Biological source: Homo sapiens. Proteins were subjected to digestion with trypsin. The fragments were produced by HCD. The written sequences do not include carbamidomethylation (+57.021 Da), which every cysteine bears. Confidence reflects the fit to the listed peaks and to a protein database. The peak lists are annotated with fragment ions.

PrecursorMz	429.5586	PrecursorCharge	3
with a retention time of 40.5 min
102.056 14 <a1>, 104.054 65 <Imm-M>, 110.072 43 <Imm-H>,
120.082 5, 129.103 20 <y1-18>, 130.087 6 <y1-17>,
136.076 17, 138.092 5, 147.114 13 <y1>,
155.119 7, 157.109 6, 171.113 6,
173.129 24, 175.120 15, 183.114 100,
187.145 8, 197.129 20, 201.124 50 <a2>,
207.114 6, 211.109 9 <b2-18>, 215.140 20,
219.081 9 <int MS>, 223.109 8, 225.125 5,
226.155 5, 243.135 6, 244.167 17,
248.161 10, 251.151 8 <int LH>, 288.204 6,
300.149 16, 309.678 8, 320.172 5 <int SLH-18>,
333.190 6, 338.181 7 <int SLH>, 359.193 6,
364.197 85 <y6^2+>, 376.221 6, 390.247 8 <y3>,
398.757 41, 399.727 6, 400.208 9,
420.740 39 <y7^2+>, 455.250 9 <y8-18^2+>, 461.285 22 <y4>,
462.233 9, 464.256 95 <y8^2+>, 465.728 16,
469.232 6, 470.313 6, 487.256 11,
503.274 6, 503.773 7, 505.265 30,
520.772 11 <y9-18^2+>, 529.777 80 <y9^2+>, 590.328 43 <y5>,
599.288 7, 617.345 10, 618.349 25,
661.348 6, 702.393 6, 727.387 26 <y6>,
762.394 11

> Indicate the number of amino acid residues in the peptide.
Residues: 11.

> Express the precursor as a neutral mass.
Evaluating 3 × (m/z − 1.00728) gives 1285.654 Da.

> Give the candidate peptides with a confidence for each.
EVMSLHEASRK, probability 99%

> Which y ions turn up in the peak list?
y1, y3, y4, y5, y6, y7, y8 and y9.

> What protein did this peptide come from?
Epiplakin (EPPK1, P58107), residues 1909 to 1919.